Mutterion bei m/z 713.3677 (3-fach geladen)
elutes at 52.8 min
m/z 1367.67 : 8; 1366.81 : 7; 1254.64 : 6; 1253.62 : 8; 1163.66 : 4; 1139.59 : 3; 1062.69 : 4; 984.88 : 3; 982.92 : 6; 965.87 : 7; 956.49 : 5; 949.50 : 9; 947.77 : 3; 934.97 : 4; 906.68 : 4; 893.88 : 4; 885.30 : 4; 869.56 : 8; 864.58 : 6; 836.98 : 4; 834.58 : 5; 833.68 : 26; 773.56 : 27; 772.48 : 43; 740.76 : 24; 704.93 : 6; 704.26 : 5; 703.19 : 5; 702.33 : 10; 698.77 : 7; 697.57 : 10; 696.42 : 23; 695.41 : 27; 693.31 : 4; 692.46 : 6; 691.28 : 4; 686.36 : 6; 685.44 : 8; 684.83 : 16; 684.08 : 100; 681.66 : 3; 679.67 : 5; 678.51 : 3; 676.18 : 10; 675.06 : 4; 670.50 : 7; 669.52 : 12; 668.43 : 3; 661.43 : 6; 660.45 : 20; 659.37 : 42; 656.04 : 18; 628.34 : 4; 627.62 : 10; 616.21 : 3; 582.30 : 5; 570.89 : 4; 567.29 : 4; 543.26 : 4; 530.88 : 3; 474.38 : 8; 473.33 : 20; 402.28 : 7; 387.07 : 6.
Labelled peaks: 402.28 y3 +NLR | 473.33 y4 +A | 659.37 y5 +W | 772.48 y6 +I | 906.68 y14^2 | 1139.59 b9 | 1253.62 b10 +N | 627.62 b10^2 | 1366.81 b11 +I | 684.08 b11^2 | 740.76 b12^2 +I | 833.68 b13^2 +W | 660.45 y5 M+1 | 773.56 y6 M+1 | 1254.64 b10 M+1
Leading candidate: (cam)-LGVFC(pam)FSQENIIWANLR (prob. 60%) or something else (prob. 40%)

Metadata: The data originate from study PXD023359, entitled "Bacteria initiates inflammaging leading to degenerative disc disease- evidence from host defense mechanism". The sample material stems from Homo sapiens. Sample details: clinical group: degenerated disc. Proteins were proteolysed with trypsin. The fragmentation method was CID, and the measurements were made on LTQ Orbitrap Velos. MS2 resolution: low (0.5 m/z tolerance).